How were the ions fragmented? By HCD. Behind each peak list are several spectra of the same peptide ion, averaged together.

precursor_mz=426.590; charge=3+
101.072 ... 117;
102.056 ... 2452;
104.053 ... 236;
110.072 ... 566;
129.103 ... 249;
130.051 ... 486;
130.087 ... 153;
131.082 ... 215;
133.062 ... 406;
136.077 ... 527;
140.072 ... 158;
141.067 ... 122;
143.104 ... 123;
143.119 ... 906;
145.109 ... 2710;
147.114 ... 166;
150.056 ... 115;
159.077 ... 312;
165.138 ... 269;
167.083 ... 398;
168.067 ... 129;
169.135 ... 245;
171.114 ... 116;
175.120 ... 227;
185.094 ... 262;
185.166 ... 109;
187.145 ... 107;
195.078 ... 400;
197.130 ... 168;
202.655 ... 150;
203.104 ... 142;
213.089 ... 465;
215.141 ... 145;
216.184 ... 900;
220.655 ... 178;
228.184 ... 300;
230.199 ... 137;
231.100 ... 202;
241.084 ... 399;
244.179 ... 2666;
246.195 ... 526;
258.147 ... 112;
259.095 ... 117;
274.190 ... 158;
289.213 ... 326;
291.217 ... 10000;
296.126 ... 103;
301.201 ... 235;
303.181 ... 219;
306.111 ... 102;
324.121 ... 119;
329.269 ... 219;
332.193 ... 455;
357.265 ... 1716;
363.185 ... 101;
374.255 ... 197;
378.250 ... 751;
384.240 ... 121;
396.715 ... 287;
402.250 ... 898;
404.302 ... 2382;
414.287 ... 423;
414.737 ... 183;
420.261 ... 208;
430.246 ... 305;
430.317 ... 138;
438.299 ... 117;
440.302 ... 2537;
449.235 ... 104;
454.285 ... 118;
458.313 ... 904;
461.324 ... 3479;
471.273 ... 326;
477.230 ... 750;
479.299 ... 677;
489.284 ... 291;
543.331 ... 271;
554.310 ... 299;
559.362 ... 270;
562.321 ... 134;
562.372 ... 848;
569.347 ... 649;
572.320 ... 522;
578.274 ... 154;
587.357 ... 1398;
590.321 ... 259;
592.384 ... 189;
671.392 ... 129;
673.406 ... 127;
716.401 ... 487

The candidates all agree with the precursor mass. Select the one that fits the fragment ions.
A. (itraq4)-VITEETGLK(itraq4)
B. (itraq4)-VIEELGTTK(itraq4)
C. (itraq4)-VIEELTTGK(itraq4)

The answer is A.

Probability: 0.99
Ion assignments:
291.217: y1
404.302: y2
202.655: y2++
461.324: y3
562.372: y4
244.179: b1
357.265: b2
458.313: b3
587.357: b4
716.401: b5
274.190: y1-NH3
673.406: y5-H2O
440.302: b3-H2O
569.347: b4-H2O
216.184: a1
329.269: a2
430.317: a3
559.362: a4
131.082: int(TG-CO)
141.067: int(TG-H2O)
143.119: int(GL-CO)
159.077: int(TG)
171.114: int(GL)
187.145: int(IT-CO)
197.130: int(IT-H2O)
203.104: int(TE-CO)
213.089: int(TE-H2O)
215.141: int(IT)
231.100: int(TE)
241.084: int(EE-H2O)
259.095: int(EE)
102.056: immonium E
145.109: intact tag